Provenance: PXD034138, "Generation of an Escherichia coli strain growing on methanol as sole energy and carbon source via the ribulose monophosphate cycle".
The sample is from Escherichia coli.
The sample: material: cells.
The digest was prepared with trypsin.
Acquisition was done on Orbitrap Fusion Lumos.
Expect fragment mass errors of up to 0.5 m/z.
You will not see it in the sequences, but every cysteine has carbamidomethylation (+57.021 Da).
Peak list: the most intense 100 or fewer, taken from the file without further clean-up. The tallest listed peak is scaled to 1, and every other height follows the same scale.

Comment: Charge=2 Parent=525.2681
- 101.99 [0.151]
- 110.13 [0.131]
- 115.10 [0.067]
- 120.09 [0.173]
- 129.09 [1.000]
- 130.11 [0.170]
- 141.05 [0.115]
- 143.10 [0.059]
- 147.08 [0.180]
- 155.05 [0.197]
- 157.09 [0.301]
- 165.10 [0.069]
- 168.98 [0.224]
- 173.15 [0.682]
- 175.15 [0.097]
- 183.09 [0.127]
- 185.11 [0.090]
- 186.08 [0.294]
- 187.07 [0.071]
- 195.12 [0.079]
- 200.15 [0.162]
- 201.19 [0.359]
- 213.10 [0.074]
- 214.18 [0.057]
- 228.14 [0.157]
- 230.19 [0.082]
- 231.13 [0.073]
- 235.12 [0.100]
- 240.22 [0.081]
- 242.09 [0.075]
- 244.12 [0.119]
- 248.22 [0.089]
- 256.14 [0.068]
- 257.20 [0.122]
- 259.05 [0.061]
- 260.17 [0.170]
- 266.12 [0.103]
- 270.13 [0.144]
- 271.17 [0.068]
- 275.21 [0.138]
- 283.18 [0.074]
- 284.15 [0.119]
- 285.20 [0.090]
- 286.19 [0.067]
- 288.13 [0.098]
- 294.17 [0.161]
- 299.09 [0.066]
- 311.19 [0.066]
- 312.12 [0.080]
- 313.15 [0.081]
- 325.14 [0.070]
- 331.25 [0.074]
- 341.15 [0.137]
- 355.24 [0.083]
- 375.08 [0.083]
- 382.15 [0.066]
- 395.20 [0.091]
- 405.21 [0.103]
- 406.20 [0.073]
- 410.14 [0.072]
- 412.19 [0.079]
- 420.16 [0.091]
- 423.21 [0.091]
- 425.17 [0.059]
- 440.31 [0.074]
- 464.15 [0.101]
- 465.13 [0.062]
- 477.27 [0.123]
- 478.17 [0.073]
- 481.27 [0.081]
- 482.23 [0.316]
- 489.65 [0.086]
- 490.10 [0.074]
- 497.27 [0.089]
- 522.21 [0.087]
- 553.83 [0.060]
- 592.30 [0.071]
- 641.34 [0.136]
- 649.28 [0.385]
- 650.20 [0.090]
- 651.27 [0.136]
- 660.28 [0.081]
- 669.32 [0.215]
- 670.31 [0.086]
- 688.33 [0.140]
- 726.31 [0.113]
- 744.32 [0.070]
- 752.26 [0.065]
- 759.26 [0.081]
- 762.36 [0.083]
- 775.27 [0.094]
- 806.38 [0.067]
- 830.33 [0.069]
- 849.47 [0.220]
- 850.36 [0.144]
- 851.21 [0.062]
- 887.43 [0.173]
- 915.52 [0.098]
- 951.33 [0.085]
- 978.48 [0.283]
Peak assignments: 147.08 -> y1, 275.21 -> y2, 406.20 -> y3, 477.27 -> y4, 592.30 -> y5, 649.28 -> y6, 325.14 -> y6++, 762.36 -> y7, 849.47 -> y8, 978.48 -> y9, 201.19 -> b2, 288.13 -> b3, 775.27 -> b8, 129.09 -> y1-H2O, 257.20 -> y2-H2O, 744.32 -> y7-H2O, 183.09 -> b2-H2O, 270.13 -> b3-H2O, 440.31 -> b5-H2O, 173.15 -> a2, 260.17 -> a3, 650.20 -> y6 13C, 850.36 -> y8 13C
Interpretation: AESIGDAMKK
P(correct): 99%
Mods: none
Formula: C43H76N12O16S
Calculated mass: 1048.5223 Da
Backbone bonds with an ion: 9 of 9
Protein: PTS system N-acetylglucosamine-specific EIICBA component (nagE, P09323)
Location: 455-464